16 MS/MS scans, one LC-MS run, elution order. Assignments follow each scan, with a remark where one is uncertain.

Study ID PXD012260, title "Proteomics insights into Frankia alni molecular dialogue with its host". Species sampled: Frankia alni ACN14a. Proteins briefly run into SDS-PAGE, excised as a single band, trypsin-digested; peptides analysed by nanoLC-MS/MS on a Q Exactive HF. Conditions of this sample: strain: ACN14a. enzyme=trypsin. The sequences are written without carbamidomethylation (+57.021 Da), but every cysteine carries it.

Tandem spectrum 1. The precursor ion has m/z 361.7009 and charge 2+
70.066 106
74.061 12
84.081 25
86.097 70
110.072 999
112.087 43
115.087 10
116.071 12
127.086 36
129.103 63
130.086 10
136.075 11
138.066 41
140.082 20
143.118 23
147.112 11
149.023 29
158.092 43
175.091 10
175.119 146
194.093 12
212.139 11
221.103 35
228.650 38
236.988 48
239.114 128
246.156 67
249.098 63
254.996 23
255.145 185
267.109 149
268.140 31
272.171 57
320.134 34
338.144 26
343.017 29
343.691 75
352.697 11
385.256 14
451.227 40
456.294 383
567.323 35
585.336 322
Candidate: no peptide assigned

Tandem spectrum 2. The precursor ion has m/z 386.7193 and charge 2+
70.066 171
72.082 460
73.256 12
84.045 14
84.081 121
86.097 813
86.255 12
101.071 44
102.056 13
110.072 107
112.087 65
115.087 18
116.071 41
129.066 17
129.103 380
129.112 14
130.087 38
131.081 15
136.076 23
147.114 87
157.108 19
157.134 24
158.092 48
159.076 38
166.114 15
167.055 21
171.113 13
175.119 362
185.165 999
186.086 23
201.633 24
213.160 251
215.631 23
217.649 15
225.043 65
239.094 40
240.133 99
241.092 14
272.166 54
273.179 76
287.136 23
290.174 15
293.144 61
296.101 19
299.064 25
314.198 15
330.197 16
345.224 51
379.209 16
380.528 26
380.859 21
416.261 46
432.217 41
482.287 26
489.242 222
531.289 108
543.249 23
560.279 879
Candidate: VIAGGAER (toss-up, 55%)
Assignments: [(72.082, "immonium V"), (84.045, "immonium E-H2O"), (86.097, "immonium L/I"), (101.071, "internal-AG-CO"), (102.056, "immonium E"), (112.087, "immonium R-NH3"), (129.066, "internal-AG"), (129.112, "immonium R"), (157.108, "y1-H2O"), (158.092, "y1-NH3"), (175.119, "y1"), (185.165, "a2"), (186.086, "internal-AGG"), (213.160, "b2"), (287.136, "y2-NH3"), (432.217, "y4"), (489.242, "y5"), (543.249, "y6-NH3"), (560.279, "y6")]

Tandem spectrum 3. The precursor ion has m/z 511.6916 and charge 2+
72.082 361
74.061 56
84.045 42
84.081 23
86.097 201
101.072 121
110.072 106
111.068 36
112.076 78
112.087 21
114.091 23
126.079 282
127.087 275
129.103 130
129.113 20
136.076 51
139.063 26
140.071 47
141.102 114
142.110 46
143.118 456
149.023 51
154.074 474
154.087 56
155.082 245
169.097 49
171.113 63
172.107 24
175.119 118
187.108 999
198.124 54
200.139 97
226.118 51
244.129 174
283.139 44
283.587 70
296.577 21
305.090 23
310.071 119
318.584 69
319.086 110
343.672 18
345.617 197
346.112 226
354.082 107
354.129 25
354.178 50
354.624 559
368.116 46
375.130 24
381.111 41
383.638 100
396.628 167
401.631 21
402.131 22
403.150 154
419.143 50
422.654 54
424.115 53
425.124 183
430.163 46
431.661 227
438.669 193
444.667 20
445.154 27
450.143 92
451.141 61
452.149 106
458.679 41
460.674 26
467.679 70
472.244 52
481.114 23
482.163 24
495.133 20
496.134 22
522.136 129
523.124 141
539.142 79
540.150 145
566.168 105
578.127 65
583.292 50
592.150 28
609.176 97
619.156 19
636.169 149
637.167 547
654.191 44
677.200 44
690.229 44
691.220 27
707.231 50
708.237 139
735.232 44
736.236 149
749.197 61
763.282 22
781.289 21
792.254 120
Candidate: no peptide assigned

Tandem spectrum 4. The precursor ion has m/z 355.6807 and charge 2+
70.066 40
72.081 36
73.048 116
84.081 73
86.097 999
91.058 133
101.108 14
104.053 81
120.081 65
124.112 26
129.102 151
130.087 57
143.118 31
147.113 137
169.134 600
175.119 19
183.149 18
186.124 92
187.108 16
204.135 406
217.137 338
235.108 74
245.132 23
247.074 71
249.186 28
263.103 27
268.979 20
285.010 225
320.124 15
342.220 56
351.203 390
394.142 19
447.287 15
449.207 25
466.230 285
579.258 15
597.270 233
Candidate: unknown

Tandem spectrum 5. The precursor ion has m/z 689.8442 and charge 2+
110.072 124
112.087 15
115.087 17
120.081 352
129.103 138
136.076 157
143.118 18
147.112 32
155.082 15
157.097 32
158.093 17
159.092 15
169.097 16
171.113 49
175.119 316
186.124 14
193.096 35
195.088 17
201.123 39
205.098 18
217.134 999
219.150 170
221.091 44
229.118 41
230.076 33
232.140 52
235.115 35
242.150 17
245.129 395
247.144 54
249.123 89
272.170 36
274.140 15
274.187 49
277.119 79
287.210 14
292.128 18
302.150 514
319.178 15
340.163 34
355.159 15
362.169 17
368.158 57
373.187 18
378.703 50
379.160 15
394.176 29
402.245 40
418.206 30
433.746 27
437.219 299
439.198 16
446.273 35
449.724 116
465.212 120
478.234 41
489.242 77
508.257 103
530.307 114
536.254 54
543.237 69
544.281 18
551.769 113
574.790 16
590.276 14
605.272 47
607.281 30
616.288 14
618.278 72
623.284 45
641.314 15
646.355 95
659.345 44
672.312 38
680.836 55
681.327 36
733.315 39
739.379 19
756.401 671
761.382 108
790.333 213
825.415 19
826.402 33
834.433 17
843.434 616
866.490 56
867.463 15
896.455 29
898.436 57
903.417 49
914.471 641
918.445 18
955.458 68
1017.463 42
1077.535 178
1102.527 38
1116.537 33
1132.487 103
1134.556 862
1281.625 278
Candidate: no peptide assigned
Some peaks fit a peptide that may have been co-isolated: FEFGHDAEGTLR, 2+, precursor 689.82. Ions: y1 175.119, b2 277.119, y4 446.273, y6 646.355, y7 761.382, y8 898.436, y9 955.458, y10 1102.527

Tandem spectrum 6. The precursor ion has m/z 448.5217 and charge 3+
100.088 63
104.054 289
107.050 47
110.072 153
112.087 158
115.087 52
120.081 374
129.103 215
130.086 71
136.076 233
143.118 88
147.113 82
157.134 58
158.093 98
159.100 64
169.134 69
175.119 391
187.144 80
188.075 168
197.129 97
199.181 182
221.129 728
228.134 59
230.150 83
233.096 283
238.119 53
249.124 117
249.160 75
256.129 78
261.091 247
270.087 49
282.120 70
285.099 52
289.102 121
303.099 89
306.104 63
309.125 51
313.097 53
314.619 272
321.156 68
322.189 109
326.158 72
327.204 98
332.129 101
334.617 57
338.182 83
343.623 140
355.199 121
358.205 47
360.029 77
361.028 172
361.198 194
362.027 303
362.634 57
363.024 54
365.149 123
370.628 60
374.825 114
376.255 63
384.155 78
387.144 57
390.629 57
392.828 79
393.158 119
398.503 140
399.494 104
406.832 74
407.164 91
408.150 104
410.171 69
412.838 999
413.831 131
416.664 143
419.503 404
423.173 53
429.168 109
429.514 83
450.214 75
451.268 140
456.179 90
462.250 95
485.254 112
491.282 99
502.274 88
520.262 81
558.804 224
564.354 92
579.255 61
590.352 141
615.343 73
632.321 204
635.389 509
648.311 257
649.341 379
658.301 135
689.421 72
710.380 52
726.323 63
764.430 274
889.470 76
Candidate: no confident match

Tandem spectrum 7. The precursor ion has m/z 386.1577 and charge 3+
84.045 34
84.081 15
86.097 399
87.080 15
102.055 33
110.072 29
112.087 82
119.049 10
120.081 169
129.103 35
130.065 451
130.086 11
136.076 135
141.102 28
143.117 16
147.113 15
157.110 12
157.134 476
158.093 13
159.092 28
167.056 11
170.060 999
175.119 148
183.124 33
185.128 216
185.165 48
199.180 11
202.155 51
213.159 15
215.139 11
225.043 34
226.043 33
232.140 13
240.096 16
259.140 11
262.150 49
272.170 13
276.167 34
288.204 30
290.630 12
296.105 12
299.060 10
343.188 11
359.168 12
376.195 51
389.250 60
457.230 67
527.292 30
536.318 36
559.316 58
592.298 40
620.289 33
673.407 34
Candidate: none found

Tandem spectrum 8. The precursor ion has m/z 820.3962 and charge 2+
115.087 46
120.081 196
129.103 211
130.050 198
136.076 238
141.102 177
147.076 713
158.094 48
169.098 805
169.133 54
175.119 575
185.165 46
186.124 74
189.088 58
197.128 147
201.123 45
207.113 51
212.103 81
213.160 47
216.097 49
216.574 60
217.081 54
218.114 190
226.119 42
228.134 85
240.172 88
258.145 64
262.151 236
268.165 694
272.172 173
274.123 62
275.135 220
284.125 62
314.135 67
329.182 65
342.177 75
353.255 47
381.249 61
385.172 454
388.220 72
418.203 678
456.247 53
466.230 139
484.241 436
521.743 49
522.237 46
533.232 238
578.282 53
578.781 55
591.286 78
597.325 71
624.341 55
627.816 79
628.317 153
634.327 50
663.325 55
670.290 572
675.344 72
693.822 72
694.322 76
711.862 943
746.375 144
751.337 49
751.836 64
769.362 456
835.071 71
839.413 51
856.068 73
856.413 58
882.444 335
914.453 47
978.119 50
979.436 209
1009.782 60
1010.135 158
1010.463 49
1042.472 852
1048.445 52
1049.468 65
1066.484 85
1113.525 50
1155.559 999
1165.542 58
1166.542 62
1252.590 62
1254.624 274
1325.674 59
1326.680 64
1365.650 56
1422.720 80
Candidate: unassigned

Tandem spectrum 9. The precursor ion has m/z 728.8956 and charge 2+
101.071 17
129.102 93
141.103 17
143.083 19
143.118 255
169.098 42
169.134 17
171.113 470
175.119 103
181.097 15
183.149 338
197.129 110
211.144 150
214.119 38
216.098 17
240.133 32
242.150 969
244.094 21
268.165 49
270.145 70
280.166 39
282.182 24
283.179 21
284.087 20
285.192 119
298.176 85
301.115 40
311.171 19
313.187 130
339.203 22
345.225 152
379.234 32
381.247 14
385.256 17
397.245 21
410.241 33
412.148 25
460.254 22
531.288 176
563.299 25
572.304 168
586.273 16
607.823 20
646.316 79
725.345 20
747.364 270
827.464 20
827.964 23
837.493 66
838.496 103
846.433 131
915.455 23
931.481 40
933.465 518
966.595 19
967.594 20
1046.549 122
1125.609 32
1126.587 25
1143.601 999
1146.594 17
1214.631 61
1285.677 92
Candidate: none found

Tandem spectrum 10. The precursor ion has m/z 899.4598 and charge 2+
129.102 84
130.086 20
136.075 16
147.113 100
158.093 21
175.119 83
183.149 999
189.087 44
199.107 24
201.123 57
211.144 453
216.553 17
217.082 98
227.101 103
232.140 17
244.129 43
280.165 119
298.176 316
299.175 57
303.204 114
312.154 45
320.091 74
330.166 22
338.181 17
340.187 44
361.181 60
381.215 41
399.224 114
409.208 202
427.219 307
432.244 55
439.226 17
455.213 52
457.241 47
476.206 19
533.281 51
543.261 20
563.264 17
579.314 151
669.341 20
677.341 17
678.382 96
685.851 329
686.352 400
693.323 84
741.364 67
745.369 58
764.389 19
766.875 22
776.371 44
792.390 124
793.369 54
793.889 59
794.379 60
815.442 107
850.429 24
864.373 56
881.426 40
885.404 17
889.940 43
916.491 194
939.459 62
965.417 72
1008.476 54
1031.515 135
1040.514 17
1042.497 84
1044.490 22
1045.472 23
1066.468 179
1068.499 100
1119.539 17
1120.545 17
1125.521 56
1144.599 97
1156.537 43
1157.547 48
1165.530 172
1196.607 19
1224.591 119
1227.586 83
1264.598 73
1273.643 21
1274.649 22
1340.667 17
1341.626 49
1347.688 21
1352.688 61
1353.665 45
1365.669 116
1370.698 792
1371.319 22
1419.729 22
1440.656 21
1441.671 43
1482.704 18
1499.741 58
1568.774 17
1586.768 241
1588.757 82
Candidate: not identified

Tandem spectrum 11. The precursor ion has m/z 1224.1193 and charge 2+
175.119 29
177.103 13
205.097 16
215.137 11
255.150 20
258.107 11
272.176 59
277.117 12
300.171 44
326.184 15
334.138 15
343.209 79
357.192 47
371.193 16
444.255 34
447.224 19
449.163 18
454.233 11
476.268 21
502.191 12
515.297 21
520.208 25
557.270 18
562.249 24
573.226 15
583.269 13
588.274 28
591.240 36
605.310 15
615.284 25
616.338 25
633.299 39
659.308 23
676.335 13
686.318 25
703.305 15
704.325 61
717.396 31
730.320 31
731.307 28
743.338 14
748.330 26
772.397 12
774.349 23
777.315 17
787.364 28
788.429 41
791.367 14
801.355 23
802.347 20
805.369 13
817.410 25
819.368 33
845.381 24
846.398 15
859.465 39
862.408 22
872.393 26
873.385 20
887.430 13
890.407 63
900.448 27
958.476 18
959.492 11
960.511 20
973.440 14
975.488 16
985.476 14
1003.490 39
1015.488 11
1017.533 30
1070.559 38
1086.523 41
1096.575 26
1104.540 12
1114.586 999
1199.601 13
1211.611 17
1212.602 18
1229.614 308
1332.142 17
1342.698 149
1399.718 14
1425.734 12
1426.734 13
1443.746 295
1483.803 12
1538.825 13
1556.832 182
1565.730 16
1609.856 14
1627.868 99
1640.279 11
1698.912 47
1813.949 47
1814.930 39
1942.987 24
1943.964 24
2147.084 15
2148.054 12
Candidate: unknown

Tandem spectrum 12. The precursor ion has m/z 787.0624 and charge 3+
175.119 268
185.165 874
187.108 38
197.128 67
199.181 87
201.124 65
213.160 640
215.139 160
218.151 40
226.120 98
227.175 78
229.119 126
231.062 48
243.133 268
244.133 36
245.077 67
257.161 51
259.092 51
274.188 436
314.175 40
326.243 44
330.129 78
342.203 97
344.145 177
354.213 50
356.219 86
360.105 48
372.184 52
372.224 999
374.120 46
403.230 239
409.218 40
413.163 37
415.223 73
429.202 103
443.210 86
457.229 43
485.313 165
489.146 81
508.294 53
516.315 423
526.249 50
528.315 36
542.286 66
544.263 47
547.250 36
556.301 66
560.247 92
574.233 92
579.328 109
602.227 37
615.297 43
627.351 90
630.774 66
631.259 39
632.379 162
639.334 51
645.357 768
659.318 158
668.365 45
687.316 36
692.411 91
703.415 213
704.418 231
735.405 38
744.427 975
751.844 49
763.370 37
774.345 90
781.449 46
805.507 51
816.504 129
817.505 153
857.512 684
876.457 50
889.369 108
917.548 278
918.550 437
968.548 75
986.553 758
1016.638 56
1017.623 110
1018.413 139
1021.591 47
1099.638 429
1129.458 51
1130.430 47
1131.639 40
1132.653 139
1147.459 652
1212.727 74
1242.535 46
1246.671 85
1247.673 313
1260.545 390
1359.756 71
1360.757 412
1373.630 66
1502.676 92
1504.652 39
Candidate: unassigned
Some peaks fit a peptide that may have been co-isolated: VILDDVTLAFLPGAK, 2+, precursor 786.46. Ions: b2 213.160, y2 218.151, b3 326.243, y4 372.224, b5 556.301, y6 632.379, y7 703.415, y9 917.548, y11 1131.639, y12 1246.671, y13 1359.756

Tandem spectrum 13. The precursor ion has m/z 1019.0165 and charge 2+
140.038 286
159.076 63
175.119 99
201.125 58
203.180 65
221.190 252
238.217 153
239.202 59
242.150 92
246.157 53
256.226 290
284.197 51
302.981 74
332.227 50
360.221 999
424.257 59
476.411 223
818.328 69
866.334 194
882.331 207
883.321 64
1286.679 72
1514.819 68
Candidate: unassigned

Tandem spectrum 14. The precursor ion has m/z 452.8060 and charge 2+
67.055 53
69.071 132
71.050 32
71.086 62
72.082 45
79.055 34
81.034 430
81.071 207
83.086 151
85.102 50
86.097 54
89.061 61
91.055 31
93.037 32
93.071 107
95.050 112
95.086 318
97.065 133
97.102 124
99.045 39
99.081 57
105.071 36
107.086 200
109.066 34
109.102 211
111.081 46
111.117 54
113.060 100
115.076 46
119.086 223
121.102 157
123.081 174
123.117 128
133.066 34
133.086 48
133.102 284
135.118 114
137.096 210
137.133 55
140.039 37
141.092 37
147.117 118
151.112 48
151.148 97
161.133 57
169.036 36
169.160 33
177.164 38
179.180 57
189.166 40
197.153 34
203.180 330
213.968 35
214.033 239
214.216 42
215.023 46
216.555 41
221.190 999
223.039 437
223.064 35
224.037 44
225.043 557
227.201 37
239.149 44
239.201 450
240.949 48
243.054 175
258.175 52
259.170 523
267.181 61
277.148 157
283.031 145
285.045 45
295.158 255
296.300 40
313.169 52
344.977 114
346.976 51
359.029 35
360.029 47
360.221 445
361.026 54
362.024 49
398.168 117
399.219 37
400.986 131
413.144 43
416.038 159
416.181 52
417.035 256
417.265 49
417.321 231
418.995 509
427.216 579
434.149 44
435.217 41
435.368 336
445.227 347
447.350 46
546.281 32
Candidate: unknown

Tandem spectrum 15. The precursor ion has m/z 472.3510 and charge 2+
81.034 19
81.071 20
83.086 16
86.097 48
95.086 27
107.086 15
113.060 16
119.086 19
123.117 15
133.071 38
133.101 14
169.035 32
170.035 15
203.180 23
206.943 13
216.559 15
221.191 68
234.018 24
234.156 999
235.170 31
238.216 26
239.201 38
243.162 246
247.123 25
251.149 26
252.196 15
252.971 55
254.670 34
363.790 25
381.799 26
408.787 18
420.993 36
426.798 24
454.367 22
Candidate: unassigned

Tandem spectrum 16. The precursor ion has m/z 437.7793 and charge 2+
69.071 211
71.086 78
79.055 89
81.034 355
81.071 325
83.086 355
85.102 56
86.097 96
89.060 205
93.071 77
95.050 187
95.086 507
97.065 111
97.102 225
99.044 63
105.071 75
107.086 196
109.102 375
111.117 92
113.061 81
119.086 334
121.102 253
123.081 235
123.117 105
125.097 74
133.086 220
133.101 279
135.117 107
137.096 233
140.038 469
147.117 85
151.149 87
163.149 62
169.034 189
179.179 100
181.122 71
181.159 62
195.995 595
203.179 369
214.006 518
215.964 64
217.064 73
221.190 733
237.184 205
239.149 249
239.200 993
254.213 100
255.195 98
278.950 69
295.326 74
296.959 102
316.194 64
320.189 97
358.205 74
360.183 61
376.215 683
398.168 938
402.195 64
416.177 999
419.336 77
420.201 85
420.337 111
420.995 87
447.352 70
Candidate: none found